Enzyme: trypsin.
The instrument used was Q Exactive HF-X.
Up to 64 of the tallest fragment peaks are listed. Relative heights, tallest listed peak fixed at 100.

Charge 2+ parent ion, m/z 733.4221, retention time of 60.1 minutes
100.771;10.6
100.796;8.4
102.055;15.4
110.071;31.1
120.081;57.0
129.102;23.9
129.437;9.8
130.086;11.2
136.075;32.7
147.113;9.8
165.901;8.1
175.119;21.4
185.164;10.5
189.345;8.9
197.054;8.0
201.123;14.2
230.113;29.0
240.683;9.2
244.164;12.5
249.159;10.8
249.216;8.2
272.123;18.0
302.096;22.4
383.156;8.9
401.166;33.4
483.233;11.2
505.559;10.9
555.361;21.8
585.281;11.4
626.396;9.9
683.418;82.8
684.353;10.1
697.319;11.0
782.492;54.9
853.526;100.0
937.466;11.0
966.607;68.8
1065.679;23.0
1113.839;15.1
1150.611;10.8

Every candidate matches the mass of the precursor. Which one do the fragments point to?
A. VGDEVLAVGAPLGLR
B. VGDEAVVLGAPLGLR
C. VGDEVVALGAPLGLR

Option A. Tally of matched b and y ions: 11 for A, 7 for B and 8 for C.

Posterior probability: 0.99
Annotation: Imm-E 102.06, a2 129.10, y1 175.12, b3 272.12, int. GDE 302.10, b4-H2O 383.16, b4 401.17, y5 555.36, y6 626.40, y7 683.42, b7 684.35, y8 782.49, y9 853.53, y10 966.61, y11 1065.68